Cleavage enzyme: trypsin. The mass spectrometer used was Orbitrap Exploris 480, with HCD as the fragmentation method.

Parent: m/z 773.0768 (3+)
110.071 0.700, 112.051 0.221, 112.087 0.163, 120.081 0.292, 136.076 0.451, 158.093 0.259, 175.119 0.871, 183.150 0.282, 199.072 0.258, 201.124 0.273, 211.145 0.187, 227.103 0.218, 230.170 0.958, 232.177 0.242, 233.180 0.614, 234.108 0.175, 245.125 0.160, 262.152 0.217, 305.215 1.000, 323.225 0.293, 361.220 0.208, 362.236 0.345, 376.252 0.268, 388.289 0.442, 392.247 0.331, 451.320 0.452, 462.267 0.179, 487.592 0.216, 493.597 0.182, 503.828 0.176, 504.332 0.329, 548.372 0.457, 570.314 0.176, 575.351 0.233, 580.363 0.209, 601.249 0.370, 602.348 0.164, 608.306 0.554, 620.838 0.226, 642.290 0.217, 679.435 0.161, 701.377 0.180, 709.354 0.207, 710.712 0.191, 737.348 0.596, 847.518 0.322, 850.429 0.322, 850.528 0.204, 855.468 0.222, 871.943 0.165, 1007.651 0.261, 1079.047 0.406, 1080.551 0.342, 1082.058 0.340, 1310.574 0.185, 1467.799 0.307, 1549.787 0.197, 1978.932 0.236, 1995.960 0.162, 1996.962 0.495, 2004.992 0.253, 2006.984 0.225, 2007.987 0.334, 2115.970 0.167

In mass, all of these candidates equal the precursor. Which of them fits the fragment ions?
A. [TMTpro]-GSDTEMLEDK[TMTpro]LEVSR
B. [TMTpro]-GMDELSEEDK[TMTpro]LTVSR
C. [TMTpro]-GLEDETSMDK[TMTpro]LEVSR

Answer: B
Ion matches (b and y): 4 for A, 15 for B and 4 for C.

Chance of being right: 0.99
Assigned peaks: 175.12 (y(1)), 262.15 (y(2)), 361.22 (y(3)), 462.27 (y(4)), 575.35 (y(5)), 1007.65 (y(6)), 504.33 (y(6)^2+), 1467.80 (y(10)), 855.47 (y(12)^2+), 362.24 (b(1)), 608.31 (b(3)), 737.35 (b(4)), 850.43 (b(5)), 1310.57 (b(9)), 871.94 (b(10)^2+), 158.09 (y(1)-NH3), 245.13 (y(2)-NH3), 709.35 (a(4)), 112.09 (imm R-NH3), 305.22 (intact tag)